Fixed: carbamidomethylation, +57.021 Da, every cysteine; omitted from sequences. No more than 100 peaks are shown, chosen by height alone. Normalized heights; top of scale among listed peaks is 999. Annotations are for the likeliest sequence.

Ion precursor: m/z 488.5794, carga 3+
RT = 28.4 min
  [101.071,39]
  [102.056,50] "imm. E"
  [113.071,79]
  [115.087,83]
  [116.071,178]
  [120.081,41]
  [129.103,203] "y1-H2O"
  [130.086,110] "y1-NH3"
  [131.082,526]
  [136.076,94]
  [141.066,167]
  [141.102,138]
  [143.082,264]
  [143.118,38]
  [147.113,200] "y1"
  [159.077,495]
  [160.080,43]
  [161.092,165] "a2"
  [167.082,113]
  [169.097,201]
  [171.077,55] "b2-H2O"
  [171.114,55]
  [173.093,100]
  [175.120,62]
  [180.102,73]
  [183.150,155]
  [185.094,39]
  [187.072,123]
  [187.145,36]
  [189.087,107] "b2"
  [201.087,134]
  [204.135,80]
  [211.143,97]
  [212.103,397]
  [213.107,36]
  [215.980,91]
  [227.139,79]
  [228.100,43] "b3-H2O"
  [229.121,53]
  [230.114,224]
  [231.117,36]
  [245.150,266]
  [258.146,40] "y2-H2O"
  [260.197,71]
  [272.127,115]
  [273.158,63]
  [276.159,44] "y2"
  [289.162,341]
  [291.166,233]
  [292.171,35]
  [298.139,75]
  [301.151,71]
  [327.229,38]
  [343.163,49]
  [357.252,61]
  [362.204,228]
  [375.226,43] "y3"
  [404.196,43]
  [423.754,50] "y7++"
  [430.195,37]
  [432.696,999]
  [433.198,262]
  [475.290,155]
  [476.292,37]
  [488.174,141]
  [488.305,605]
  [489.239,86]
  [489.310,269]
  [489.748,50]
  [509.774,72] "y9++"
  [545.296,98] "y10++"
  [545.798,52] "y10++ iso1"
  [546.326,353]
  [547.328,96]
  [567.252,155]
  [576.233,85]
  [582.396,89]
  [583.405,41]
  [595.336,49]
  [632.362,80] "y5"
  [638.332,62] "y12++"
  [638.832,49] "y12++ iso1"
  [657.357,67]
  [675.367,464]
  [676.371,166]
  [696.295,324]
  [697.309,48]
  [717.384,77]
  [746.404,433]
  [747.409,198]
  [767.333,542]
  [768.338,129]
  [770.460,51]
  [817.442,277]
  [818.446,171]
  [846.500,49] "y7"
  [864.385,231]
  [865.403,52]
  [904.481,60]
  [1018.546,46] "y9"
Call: STGEAGDTIEKVEK
Conf.: 90%
Other candidates: none close
Molecular formula: C60H102N16O26 | Calculated monoisotopic mass: 1462.7151 Da | Mass error: +0.9 ppm | Cleavages seen: 8 of 13 | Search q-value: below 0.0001 | Order not shown by the fragments: S1-T2, G3-E4, G6-D7, T8-I9, E10-K11
Another precursor seems to contribute: ASAAEALASGK, 2+, precursor 488.26. Ions: b2 at 159.077; y2 at 204.135; b3 at 230.114; y3 at 291.166; b4 at 301.151; y4 at 362.204; b5 at 430.195; y5 at 475.290; y6 at 546.326; y7 at 675.367; y8 at 746.404; y9 at 817.442; y10 at 904.481

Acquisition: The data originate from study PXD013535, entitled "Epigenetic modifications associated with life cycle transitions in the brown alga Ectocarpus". The origin of the sample is Ectocarpus siliculosus. Experimental condition: strain: Ec32; material: histones from isolated nuclei; extract: acid-extracted histones, SDS-PAGE gel band, protease digest. Peptides were generated by digestion with trypsin. MS/MS on Q Exactive HF-X, fragmentation by HCD.